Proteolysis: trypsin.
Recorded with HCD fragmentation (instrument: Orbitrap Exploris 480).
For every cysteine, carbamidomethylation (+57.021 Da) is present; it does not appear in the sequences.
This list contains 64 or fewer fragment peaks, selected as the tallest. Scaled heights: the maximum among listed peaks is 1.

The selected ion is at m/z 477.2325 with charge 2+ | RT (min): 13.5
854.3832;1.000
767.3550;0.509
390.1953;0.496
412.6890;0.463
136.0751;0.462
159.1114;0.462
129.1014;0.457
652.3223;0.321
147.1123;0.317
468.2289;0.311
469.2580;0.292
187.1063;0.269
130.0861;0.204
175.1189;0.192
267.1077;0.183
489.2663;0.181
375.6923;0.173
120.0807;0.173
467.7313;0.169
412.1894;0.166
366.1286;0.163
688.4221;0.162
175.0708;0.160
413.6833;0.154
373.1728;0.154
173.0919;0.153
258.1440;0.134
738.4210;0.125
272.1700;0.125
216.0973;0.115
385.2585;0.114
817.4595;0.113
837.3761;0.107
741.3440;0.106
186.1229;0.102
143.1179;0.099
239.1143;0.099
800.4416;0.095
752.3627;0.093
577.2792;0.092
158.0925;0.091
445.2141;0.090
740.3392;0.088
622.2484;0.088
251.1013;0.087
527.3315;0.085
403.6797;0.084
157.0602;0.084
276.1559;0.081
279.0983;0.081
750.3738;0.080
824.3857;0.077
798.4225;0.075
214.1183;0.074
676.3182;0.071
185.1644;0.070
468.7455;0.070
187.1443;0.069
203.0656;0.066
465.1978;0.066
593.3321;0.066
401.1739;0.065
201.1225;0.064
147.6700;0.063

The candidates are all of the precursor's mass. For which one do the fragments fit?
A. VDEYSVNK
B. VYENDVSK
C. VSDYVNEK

The answer is C.

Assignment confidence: 99%
Fragment ions: {"y1-H2O": 129.1014, "y1-NH3": 130.0861, "Y immonium": 136.0751, "y1": 147.1123, "a2": 159.1114, "int. SD-CO": 175.0708, "int. VN-CO": 186.1229, "b2": 187.1063, "int. SD": 203.0656, "int. VN": 214.1183, "int. DY-CO": 251.1013, "y2-H2O": 258.1440, "y2": 276.1559, "int. DY": 279.0983, "int. SDY": 366.1286, "y3-NH3": 373.1728, "y3": 390.1953, "b4": 465.1978, "precursor-H2O 2+": 468.2289, "y4": 489.2663, "y5": 652.3223, "y6": 767.3550, "y7-NH3": 837.3761, "y7": 854.3832}